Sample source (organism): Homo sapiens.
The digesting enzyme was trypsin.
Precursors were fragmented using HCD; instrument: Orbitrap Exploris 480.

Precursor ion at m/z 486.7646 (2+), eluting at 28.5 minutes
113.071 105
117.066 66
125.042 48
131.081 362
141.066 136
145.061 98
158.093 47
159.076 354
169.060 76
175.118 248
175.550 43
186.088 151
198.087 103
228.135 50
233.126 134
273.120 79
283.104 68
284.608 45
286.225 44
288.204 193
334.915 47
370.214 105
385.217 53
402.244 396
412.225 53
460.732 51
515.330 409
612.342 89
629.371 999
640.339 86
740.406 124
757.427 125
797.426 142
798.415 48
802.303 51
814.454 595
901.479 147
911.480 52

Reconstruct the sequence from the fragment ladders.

Neutral precursor mass: 971.515 Da, from m/z 486.7646 at charge 2+.

y ladder as read from the C-terminus, with water plus a proton (19.018) as the base:
y1 175.118: +156.100 = R
y2 288.204: +113.086 = L/I
y3 402.244: +114.040 = N
y4 515.330: +113.086 = L/I
y5 629.371: +114.041 = N
y6 757.427: +128.056 = Q
y7 814.454: +57.027 = G
y8 901.479: +87.025 = S
Last y ion to MH+: 71.04 = A

b series from the N-terminal end, starting value H+ (1.007):
b2 159.076: +158.069 = a gap, perhaps A + S, or G + T
b? 798.415: +639.339 = an unread stretch
(MH+ - H2O) less the final b ion: 156.10 = R

The peptide that matches is ASGQNLNLR, with a calculated mass of 971.515 Da. Telling L from I takes more than these masses.

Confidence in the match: confident, 99%
Marked peaks: 117.066 (SG-CO internal), 131.081 (a2), 141.066 (b2-H2O), 145.061 (SG internal), 158.093 (y1-NH3), 159.076 (b2), 175.118 (y1), 186.088 (GQ internal), 198.087 (b3-H2O), 228.135 (NL internal), 273.120 (SGQ internal), 288.204 (y2), 385.217 (y3-NH3), 402.244 (y3), 515.330 (y4), 612.342 (y5-NH3), 629.371 (y5), 740.406 (y6-NH3), 757.427 (y6), 797.426 (y7-NH3), 798.415 (b8), 814.454 (y7), 901.479 (y8)